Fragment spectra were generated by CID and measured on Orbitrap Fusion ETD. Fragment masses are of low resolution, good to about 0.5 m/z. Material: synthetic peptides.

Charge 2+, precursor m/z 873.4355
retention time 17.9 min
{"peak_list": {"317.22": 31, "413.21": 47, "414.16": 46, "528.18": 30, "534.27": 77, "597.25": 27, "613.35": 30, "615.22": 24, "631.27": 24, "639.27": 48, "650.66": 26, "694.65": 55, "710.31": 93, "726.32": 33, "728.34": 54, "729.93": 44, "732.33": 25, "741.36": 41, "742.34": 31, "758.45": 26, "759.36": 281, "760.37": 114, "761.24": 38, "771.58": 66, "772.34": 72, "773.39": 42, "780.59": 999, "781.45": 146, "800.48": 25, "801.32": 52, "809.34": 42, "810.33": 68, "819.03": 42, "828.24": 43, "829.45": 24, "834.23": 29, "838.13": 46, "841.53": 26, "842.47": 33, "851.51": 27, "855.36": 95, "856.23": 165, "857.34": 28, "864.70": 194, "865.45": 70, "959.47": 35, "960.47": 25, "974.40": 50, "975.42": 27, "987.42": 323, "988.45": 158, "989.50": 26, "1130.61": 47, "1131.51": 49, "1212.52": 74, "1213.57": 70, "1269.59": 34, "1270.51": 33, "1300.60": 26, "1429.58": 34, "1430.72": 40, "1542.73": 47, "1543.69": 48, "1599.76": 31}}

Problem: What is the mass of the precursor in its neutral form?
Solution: 1744.856 Da, obtained as 2 × (m/z − 1.00728).

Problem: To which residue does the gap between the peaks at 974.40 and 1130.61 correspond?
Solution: Observed 156.21, residue mass 156.10, matched to arginine (R).

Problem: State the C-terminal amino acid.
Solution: Lysine, symbol K.

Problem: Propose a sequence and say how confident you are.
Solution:
- TWASGIRSQPQGC[Carbamidomethyl]LGK, 90%

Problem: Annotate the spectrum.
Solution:
y3 317.22
y5 534.27
y14^2 729.93
y7-H2O 741.36
y7 759.36
y7+i 760.37
b7 772.34
b7+i 773.39
parent-H2O^2 864.70
a9 959.47
y9 974.40
y9+i 975.42
b9 987.42
b9+i 988.45
y10 1130.61
b11 1212.52
b11+i 1213.57
b12 1269.59
b12+i 1270.51
y12 1300.60
b13 1429.58
b14 1542.73
b14+i 1543.69
b15 1599.76

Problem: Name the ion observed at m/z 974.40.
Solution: m/z 974.40 is due to y9, that is, the last 9 residues (SQPQGCLGK), charge 1+.

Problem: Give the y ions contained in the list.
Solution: y3, y5, y7, y9, y10, y12 and y14.

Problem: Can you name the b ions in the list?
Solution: b7, b9, b11, b12, b13, b14 and b15.